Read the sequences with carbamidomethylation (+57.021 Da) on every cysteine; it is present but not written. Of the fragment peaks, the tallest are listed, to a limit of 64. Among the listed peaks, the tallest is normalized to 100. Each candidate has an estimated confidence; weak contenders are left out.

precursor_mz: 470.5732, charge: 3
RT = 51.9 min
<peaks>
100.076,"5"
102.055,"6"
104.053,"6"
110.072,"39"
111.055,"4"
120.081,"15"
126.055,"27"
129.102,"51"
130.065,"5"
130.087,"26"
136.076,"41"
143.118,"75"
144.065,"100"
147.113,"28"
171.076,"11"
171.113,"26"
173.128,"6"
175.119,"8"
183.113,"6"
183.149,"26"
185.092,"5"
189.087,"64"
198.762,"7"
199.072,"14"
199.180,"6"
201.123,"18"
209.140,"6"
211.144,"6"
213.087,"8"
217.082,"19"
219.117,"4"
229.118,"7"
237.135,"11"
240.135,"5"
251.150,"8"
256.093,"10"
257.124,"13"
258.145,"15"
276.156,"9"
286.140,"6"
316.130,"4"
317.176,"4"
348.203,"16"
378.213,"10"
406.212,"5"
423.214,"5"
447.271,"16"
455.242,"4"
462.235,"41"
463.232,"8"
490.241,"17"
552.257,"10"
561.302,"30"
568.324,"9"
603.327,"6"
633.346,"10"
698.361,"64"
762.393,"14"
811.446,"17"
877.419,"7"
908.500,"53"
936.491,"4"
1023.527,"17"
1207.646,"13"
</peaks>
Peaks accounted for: 147.11: y1; 276.16: y2; 462.24: y3; 561.30: y4; 698.36: y5; 811.45: y6; 908.50: y7; 1023.53: y8; 217.08: b2; 129.10: y1-18; 130.09: y1-17; 258.15: y2-18; 199.07: b2-18; 256.09: b3-18; 189.09: a2; 286.14: GID internal; 348.20: PIH internal; 423.21: HVW internal; 447.27: PIHV internal; 463.23: DPIH internal; 552.26: HVWE internal; 633.35: PIHVW internal; 762.39: PIHVWE internal; 102.06: immonium E; 110.07: immonium H
Sequence: DTGIDPIHVWEK
Probability: 99%
Competing matches: none in contention
Theoretical neutral mass: 1408.6987 Da
Matched intensity: 52%
Protein: SH3_10 domain-containing protein (A0A5K4F489)
Protein's organism: Schistosoma mansoni
Order not shown by the fragments: D1-T2, G3-I4

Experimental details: The sample was taken from Schistosoma mansoni. Experimental condition: material: esophageal fragment; time: adult, 45 days after mouse infection. Digested with trypsin.